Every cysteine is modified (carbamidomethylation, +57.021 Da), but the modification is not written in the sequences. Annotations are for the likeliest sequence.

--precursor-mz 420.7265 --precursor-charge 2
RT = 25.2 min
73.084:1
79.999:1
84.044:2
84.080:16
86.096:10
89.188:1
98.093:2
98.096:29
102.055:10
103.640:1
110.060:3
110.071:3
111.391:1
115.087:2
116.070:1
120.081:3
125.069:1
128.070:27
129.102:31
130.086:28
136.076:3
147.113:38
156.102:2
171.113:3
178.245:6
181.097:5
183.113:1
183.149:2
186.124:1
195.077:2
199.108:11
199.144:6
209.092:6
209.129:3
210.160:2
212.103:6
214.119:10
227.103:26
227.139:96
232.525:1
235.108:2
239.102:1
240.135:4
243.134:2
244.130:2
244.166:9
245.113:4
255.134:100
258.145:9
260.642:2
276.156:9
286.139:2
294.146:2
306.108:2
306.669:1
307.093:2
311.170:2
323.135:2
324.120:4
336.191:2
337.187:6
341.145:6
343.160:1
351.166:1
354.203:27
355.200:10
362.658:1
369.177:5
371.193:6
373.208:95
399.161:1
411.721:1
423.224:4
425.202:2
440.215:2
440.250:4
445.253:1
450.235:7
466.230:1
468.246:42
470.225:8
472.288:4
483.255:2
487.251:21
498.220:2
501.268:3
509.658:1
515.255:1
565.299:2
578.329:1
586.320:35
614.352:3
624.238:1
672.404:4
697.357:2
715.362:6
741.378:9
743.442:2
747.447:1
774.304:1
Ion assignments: y1 +K (147.113) | y2 +E (276.156) | y3 +P (373.208) | y4 +N (487.251) | y4++ (244.130) | y5 +V (586.320) | y6 +E (715.362) | b2 +(+26)-VE (255.134) | b3 +V (354.203) | b4 +N (468.246) | b5 +P (565.299) | y1-H2O (129.102) | y1-NH3 (130.086) | y2-H2O (258.145) | y3-H2O (355.200) | y4-NH3 (470.225) | y6-H2O (697.357) | b3-H2O (336.191) | b4-H2O (450.235) | a1 (98.096) | a2 (227.139) | a4 (440.250) | prec-H2O++ (411.721) | internal VN-CO (186.124) | internal PE-CO (199.108) | internal PE-H2O (209.092) | internal NP (212.103) | internal VN (214.119) | internal PE (227.103) | internal VNP (311.170) | internal NPE-H2O (323.135) | internal NPE (341.145) | internal EVN (343.160) | internal EVNP (440.215) | immonium E-H2O (84.044) | immonium K-NH3 (84.080) | immonium E (102.055)
Candidates, best first:
1. (+26)-VEVNPEK [fairly confident, 85%]
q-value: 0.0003; Stretches of unproven order: none

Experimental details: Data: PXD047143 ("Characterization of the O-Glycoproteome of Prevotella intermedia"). The sample was obtained from Prevotella intermedia ATCC 25611 = DSM 20706. Digest: trypsin. For these measurements the instrument was Orbitrap Fusion Lumos.